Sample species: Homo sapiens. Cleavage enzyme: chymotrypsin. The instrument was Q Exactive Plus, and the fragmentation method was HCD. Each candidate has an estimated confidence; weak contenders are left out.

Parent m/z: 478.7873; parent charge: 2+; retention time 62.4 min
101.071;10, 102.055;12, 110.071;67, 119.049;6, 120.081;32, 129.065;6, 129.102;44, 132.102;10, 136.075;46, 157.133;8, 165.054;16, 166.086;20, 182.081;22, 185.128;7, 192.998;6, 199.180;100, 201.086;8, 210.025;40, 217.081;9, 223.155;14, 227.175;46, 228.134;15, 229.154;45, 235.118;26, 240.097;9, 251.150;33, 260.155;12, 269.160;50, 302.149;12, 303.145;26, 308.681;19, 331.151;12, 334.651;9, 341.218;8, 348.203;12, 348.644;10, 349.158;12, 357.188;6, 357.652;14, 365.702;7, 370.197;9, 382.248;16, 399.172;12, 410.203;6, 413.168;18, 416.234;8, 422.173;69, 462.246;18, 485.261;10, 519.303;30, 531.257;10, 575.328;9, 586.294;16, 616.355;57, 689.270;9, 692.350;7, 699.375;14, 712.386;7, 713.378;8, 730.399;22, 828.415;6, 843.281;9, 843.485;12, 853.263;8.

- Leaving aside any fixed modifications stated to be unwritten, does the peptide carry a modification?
  None.

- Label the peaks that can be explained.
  {"y(1) +L": 132.102, "y(2) +H": 269.160, "y(3) +I": 382.248, "y(4) +H": 519.303, "y(4)^2": 260.155, "y(5) +P": 616.355, "y(5)^2": 308.681, "y(6) +N": 730.399, "y(6)^2": 365.702, "y(7) +L": 843.485, "b(2) +IL": 227.175, "b(3) +N": 341.218, "b(5) +PH": 575.328, "y(2)-H2O": 251.150, "y(6)-NH3": 713.378, "y(6)-NH3^2": 357.188, "a(2)": 199.180, "internal PHI": 348.203, "internal NPH": 349.158, "internal LNPH": 462.246, "internal PHIH": 485.261, "immonium H": 110.071}

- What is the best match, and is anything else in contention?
  ILNPHIHL (0.99)